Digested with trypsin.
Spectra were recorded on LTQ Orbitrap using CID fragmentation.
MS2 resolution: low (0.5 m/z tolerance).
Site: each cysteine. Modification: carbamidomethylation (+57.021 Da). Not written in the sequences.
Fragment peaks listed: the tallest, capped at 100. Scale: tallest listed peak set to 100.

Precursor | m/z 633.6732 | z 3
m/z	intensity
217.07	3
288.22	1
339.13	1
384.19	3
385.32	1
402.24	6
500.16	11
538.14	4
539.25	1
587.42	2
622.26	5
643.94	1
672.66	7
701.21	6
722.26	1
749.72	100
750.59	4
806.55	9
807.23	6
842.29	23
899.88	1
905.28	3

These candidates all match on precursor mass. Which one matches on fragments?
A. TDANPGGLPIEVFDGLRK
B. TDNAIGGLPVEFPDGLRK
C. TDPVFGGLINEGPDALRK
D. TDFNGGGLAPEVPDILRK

(A)
Matches among the b and y ions: 12 for A, 5 for B, 4 for C and 4 for D.

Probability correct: 0.99
Labelled peaks:
  749.72 y14++
  842.29 y16++
  500.16 y14+++
  806.55 y15++
  672.66 y12++
  701.21 y13++
  402.24 b4+
  217.07 b2+
  384.19 b4-H2O+
  288.22 b3+